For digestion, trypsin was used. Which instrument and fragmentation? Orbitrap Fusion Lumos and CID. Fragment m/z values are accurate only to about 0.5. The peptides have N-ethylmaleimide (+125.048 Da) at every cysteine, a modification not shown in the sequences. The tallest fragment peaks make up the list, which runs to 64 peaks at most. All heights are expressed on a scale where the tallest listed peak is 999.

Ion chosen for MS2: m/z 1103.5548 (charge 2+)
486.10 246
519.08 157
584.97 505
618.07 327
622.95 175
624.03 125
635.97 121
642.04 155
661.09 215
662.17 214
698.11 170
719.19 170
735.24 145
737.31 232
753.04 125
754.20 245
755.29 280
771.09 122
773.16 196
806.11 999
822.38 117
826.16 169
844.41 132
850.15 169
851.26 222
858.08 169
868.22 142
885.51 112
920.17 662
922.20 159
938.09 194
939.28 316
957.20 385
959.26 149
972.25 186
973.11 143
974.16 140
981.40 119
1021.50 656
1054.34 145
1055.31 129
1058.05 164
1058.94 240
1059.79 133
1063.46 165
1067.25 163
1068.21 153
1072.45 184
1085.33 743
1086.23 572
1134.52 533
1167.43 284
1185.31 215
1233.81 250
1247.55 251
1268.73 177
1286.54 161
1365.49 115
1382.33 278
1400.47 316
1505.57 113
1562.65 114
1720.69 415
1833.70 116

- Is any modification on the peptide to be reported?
  No.

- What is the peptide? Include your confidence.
  - IMQIGTGEEILTNPANDYVK 0.99

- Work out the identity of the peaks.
  806.11 y7
920.17 y8
1021.50 y9
1134.52 y10
1720.69 y16
1400.47 b13
1167.43 b11-H2O
1247.55 y11
486.10 b4
1185.31 b11
1072.45 b10
1286.54 b12
959.26 b9
1054.34 b10-H2O
981.40 y18++
1833.70 y17
1562.65 y14
1505.57 y13